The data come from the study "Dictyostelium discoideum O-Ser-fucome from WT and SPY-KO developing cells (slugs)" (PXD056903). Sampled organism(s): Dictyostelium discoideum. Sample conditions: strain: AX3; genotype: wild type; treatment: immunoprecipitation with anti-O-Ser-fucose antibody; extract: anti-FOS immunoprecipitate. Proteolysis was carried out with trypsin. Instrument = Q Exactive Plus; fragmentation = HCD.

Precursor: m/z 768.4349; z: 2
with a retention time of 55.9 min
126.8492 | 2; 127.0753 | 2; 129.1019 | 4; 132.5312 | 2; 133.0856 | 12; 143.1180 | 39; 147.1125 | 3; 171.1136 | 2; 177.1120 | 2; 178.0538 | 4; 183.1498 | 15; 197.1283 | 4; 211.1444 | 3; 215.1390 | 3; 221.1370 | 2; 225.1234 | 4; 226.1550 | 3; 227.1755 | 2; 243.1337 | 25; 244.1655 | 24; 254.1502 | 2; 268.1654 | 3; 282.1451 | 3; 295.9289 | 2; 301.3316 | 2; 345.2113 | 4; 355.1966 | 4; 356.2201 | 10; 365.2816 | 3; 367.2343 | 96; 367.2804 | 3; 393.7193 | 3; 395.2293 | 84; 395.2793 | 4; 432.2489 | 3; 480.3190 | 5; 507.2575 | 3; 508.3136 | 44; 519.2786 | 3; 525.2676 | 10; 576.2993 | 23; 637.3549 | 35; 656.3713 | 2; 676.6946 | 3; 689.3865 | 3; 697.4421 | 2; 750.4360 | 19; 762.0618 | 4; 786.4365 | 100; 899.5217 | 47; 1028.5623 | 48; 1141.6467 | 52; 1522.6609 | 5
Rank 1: [Gln->pyro-Glu]-QIGILELPIGSSTPK, 99%
Mods: cyclisation to pyroglutamate on the N-terminus | Chemical formula: C70H118N16O22 | Calculated mass: 1534.8607 Da | Error: -3.5 ppm | Share of listed intensity explained: 91% | Bond coverage: 13 of 14 | From protein: RCR-type E3 ubiquitin transferase (DDB_G0284853, Q54P29) | Position in protein: 447-461 | Protein's organism: Dictyostelium discoideum | Observed mass: 1534.855 Da | Order taken from the database: Q1-I2
Fragment annotation:
  147.11 y(1)
  244.17 y(2)
  345.21 y(3)
  432.25 y(4)
  519.28 y(5)
  576.30 y(6)
  689.39 y(7)
  786.44 y(8)
  393.72 y(8)^2
  899.52 y(9)
  1028.56 y(10)
  1141.65 y(11)
  225.12 b(2)
  282.15 b(3)
  395.23 b(4)
  508.31 b(5)
  637.35 b(6)
  750.44 b(7)
  129.10 y(1)-18
  226.16 y(2)-18
  197.13 a(2)
  254.15 a(3)
  367.23 a(4)
  480.32 a(5)
  143.12 int IG-28
  171.11 int IG
  183.15 int LP-28
  211.14 int LP
  215.14 int LE-28
  227.18 int IL
  243.13 int LE
  268.17 int PIG
  355.20 int PIGS
  356.22 int ILE